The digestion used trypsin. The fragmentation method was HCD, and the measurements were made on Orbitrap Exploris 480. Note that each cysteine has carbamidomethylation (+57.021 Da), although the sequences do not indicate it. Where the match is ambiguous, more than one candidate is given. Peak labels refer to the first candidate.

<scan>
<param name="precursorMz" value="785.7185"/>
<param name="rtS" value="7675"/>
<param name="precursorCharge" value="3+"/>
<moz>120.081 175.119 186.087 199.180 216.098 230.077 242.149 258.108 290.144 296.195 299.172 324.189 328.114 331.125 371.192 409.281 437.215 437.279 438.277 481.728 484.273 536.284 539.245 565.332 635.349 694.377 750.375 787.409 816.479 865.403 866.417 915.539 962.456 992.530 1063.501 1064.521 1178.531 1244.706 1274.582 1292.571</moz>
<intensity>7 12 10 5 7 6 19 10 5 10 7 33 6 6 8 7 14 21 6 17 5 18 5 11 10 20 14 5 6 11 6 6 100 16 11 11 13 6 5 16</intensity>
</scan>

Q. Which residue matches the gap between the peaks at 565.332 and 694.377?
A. It works out to 129.045, which fits glutamate (E) (residue mass 129.043).

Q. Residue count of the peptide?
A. The peptide has 21 residues.

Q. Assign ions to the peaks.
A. 175.119 [y1] | 290.144 [y2] | 437.215 [y3] | 536.284 [y4] | 635.349 [y5] | 750.375 [y6] | 865.403 [y7] | 962.456 [y8] | 481.728 [y8++] | 1063.501 [y9] | 1178.531 [y10] | 1292.571 [y11] | 324.189 [b3] | 437.279 [b4] | 565.332 [b5] | 694.377 [b6] | 992.530 [b9] | 1064.521 [y19-NH3++] | 296.195 [a3] | 409.281 [a4] | 186.087 [internal NA] | 230.077 [internal ND] | 242.149 [internal LQ] | 258.108 [internal QE] | 299.172 [internal INA] | 328.114 [internal PDD] | 331.125 [internal NDT] | 371.192 [internal LQE] | 484.273 [internal ILQE] | 120.081 [Imm-F]

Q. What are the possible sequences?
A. (pyro)-QVILQEINAANDTPDDVVFDR, almost certain, 99%

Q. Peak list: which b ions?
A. b3, b4, b5, b6 and b9.

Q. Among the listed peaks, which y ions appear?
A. y1, y2, y3, y4, y5, y6, y7, y8, y9, y10 and y11.

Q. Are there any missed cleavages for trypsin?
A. Zero missed sites.

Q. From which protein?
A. Peptidase (RL1061, Q1MKE7, Rhizobium johnstonii), residues 122 to 142; number of other genes with the same peptide: 15.